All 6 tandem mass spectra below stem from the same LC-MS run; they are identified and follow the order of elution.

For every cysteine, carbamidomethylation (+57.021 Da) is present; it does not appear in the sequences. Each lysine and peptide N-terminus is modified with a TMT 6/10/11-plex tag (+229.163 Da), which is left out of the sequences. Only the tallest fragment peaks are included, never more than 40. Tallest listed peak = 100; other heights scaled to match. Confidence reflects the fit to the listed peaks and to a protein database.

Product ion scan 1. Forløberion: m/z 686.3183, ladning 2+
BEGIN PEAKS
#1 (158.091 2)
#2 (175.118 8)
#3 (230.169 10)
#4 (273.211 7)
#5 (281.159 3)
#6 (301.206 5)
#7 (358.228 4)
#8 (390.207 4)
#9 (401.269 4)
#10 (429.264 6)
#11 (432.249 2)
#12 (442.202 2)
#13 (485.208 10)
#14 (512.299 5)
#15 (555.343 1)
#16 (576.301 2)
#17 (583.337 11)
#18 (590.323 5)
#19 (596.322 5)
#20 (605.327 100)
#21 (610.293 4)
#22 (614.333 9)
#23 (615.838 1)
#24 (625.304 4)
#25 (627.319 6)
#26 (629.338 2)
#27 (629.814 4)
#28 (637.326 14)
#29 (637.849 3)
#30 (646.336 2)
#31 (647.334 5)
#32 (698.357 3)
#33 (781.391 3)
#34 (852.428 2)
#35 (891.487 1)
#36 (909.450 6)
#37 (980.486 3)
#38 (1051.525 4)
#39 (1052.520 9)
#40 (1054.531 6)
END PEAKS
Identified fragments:
- 175.118: y1 +R
- 390.207: y4 +AGS
- 301.206: b1 +A
- 358.228: b2 +G
- 429.264: b3 +A
- 576.301: b4 +M[Oxidation]
- 647.334: b5 +A
- 158.091: y1-NH3
- 627.319: y7-H3PO4
- 698.357: y8-H3PO4
- 512.299: b4-CH4SO
- 583.337: b5-CH4SO
- 273.211: a1
- 401.269: a3
- 637.326: p-H3PO4++
- 230.169: whole tag
Top candidate: AGAM[Oxidation]APAS[Phospho]AGSR - highly likely; AGAM[Oxidation]APASAGS[Phospho]R - less likely
Modified residues: oxidation on M4 and phosphorylation on S8
Bond coverage: 7 of 11
Source protein: Uncharacterized protein (CHLRE_06g289600v5, A0A2K3DQB5)
Residues: 1335-1346
Observed mass: 1370.622 Da

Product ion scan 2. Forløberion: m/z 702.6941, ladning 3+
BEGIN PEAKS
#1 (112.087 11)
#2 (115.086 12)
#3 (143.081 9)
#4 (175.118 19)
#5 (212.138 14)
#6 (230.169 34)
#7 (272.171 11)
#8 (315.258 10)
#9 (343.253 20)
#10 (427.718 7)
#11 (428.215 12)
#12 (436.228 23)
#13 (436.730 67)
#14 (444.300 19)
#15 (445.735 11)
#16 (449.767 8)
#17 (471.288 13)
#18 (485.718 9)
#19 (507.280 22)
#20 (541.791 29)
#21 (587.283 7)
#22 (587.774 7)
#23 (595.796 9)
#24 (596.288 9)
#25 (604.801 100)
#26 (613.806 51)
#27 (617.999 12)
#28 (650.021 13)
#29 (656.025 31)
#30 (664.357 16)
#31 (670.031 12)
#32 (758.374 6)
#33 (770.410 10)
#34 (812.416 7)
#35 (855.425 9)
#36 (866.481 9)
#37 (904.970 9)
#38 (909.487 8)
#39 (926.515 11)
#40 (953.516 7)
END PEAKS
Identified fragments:
- 175.118: y1 +R
- 272.171: y2 +P
- 926.515: y9
- 343.253: b1 +L
- 444.300: b2 +T
- 449.767: b7++
- 507.280: b8++ +D
- 909.487: y9-NH3
- 541.791: b9-H3PO4++
- 315.258: a1
- 670.031: p-H3PO4+++
- 428.215: internal-PTAAS
- 112.087: immonium R-NH3
- 230.169: whole tag
Top candidate: LTPGSGRDS[Phospho]PTAASARPR - highly likely
Modified residues: phosphorylation on S9
Bond coverage: 7 of 17
Source protein: Uncharacterized protein (CHLRE_08g367250v5, A0A2K3DGY1)
Residues: 38-55
Observed mass: 2105.060 Da

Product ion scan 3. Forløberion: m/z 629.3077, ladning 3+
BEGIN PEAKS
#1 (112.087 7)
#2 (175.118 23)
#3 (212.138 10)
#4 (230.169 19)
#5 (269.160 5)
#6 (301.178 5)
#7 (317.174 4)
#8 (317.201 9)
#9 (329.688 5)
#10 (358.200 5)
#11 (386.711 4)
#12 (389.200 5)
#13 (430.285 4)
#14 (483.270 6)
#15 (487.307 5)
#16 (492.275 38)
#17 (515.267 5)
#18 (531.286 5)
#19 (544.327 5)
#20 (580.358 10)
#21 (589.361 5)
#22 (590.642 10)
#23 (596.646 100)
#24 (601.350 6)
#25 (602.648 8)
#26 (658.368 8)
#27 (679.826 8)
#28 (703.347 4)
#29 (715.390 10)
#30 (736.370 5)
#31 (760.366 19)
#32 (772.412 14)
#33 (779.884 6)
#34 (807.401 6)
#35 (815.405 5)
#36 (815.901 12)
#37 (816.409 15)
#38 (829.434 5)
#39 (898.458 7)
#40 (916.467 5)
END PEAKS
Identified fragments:
- 175.118: y1 +R
- 317.174: y6++
- 389.200: y8++ +GS
- 317.201: b1 +S
- 430.285: b2 +L
- 487.307: b3 +G
- 544.327: b4 +G
- 601.350: b5 +G
- 658.368: b6 +G
- 715.390: b7 +G
- 772.412: b8 +G
- 829.434: b9 +G
- 515.267: y5-NH3
- 703.347: y7-NH3
- 760.366: y8-NH3
- 679.826: y17-H3PO4++
- 736.370: y18-H3PO4++
- 898.458: b10-H3PO4
- 596.646: p-H3PO4+++
- 112.087: immonium R-NH3
- 230.169: whole tag
Top candidate: SLGGGGGGGS[Phospho]LGSTSGGRR - almost certain
Modified residues: phosphorylation on S10
Bond coverage: 12 of 18
Source protein: Uncharacterized protein (CHLRE_15g640000v5, A0A2K3CWN0)
Residues: 717-735
Observed mass: 1884.901 Da

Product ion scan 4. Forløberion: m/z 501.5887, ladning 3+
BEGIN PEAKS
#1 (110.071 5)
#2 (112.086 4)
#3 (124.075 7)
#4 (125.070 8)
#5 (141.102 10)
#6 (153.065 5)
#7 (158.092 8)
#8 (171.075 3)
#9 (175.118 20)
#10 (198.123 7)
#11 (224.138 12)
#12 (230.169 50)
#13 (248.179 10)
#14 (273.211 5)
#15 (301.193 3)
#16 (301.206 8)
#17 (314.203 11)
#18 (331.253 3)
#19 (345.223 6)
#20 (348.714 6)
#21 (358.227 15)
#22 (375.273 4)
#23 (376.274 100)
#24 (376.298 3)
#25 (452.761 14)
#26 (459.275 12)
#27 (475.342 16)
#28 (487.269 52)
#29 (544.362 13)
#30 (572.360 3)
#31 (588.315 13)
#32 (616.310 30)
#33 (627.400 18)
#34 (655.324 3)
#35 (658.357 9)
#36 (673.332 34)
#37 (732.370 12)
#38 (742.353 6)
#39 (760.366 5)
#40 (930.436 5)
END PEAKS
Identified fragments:
- 376.274: y1 +K
- 475.342: y2 +V
- 301.206: b1 +A
- 358.227: b2 +G
- 487.269: b3 +E
- 616.310: b4 +E
- 673.332: b5 +G
- 760.366: b6 +S
- 544.362: y3-H3PO4
- 655.324: b5-H2O
- 742.353: b6-H2O
- 930.436: b8-H3PO4
- 273.211: a1
- 459.275: a3
- 588.315: a4
- 732.370: a6
- 230.169: whole tag
Top candidate: AGEEGSTS[Phospho]VK - highly likely
Modified residues: phosphorylation on S8
Bond coverage: 8 of 9
Source protein: Uncharacterized protein (CHLRE_10g450450v5, A0A2K3DB52)
Residues: 200-209
Observed mass: 1501.744 Da

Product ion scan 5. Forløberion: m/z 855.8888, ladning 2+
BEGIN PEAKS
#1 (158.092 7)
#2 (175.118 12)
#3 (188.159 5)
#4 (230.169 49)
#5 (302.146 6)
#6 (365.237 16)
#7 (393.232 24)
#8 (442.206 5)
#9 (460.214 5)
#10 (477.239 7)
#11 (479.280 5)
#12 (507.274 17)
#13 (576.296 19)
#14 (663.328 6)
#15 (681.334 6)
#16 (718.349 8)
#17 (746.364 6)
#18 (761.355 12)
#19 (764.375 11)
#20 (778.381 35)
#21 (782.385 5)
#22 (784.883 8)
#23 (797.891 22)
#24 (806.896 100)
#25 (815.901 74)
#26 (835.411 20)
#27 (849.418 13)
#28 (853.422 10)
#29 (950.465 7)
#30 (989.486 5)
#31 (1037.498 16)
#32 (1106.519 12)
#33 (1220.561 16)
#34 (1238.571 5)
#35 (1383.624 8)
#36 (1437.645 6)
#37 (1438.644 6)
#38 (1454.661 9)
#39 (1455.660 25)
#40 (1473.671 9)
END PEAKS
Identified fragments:
- 175.118: y1 +R
- 477.239: y5
- 681.334: y7 +GF
- 778.381: y8 +P
- 849.418: y9 +A
- 950.465: y10 +T
- 1037.498: y11 +S
- 393.232: b1 +Y
- 507.274: b2 +N
- 158.092: y1-NH3
- 302.146: y3-NH3
- 460.214: y5-NH3
- 761.355: y8-NH3
- 1106.519: y12-H3PO4
- 1220.561: y13-H3PO4
- 576.296: b3-H3PO4
- 663.328: b4-H3PO4
- 764.375: b5-H3PO4
- 835.411: b6-H3PO4
- 989.486: b8-H3PO4
- 365.237: a1
- 479.280: a2
- 806.896: p-H3PO4++
- 230.169: whole tag
Top candidate: YNS[Phospho]STAPGFGTSGR - almost certain
Modified residues: phosphorylation on S3
Bond coverage: 9 of 13
Source protein: Uncharacterized protein (CHLRE_06g261900v5, A8HXB8)
Residues: 76-89
Observed mass: 1709.763 Da

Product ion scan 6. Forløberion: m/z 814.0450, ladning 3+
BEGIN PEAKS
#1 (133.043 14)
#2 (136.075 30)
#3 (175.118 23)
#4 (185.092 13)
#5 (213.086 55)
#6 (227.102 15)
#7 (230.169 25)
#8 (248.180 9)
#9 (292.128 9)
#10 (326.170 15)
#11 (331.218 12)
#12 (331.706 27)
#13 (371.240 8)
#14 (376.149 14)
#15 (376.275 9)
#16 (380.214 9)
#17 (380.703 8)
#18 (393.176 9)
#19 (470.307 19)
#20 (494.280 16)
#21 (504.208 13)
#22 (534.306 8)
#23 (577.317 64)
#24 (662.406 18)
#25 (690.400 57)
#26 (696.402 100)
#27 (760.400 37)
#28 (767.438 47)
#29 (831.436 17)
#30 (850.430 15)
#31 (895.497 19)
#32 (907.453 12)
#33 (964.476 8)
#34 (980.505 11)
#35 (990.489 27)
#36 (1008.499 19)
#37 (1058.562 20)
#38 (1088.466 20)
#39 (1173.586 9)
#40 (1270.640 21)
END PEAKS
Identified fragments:
- 175.118: y1 +R
- 534.306: y4 +VIM[Oxidation]
- 760.400: y6 +PE
- 380.703: y6++
- 831.436: y7 +A
- 331.218: b1 +T
- 494.280: b2 +Y
- 371.240: y3-CH4SO
- 470.307: y4-CH4SO
- 696.402: y6-CH4SO
- 767.438: y7-CH4SO
- 895.497: y8-CH4SO
- 1058.562: y9-CH4SO
- 1173.586: y10-CH4SO
- 1270.640: y11-CH4SO
- 577.317: b3-H3PO4
- 690.400: b4-H3PO4
- 850.430: b5-H3PO4
- 907.453: b6-H3PO4
- 1008.499: b7-H3PO4
- 1088.466: b7-H2O
- 326.170: internal-PEV
- 376.149: internal-PDY
- 504.208: internal-PDYQ
- 133.043: immonium C(cam)
- 136.075: immonium Y
- 230.169: whole tag
Top candidate: TYT[Phospho]ICGTPDYQAPEVIM[Oxidation]R - almost certain
Modified residues: phosphorylation on T3 and oxidation on M17
Bond coverage: 6 of 17
Source protein: cGMP-dependent protein kinase (CPKG1, Q695H0)
Residues: 857-874
Observed mass: 2439.113 Da

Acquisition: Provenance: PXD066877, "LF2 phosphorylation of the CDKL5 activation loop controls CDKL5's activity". Sample: Chlamydomonas reinhardtii. Recorded for this sample: method: TMT 6-plex, Q Exactive Plus. Proteins were digested with trypsin. Fragmentation: HCD.